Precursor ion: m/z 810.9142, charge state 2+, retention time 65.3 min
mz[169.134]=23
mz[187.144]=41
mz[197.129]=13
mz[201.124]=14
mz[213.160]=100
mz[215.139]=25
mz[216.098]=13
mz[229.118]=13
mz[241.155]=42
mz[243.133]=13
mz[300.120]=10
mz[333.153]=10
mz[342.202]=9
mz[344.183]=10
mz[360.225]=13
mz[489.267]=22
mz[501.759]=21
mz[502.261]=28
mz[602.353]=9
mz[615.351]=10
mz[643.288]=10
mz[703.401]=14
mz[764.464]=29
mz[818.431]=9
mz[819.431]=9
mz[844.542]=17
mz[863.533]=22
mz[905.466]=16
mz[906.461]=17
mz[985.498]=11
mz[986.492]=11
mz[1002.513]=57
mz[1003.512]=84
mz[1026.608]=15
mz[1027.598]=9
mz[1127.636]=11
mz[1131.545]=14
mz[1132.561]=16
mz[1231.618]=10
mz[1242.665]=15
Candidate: GGTYDTYVGSGWLIK[+4.0251]
Probability correct: 0.90
Modified residues: a SILAC label on K15; Calculated monoisotopic mass: 1619.8133 Da; Share of listed intensity explained: 13%; Cleavages seen: 6 of 14; Source protein: Peptidyl-prolyl cis-trans isomerase FKBP10 (FKBP10, Q96AY3); Observed mass: 1619.814 Da; Residues the ladder does not order: G1-T3, G9-K15
Assignments: 216.098 b3, 764.464 y7, 863.533 y8, 1026.608 y9, 1127.636 y10, 1242.665 y11

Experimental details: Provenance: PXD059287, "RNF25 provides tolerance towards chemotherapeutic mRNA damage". This one is from Homo sapiens. SILAC HAP1 lysates (RIPA, 500 mM NaCl, sonication) pooled 1:1:1, acetone precipitated, trypsin digested; diGly antibody or TiO2 enrichment, SCX fractionation, StageTips; nanoLC C18 55 cm, DDA top15 HCD on Orbitrap. Experimental condition: strain: HAP1; material: cells; dose: 5 µM; time: 4 hours; extract: diGly (ubiquitin remnant) peptide enrichment. Cleaved with trypsin. Data were collected with HCD fragmentation on Q Exactive Plus.